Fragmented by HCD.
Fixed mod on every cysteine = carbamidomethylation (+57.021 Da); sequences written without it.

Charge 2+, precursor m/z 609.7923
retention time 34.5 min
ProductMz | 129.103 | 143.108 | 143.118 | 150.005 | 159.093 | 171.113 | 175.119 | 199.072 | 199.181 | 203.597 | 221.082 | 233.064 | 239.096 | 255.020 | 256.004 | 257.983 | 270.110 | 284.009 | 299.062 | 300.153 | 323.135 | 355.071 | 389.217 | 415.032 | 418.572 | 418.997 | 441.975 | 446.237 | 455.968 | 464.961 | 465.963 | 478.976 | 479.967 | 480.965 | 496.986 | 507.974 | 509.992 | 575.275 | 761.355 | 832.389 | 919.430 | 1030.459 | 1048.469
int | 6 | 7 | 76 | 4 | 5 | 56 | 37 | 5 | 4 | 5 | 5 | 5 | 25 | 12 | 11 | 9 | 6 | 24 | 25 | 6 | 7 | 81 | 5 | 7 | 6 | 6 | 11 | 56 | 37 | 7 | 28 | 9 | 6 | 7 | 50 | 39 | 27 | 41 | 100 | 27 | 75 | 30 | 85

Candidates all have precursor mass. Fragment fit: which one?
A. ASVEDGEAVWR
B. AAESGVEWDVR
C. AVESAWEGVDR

Option C, AVESAWEGVDR. Count of matched b and y ions: 2 for A, 2 for B and 10 for C.

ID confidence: 99%
Fragment annotation: a(2) (143.12), immonium W (159.09), b(2) (171.11), y(1) (175.12), b(3) (300.15), y(3) (389.22), y(4) (446.24), y(5) (575.28), y(6) (761.36), y(7) (832.39), y(8) (919.43), y(9)-H2O (1030.46), y(9) (1048.47)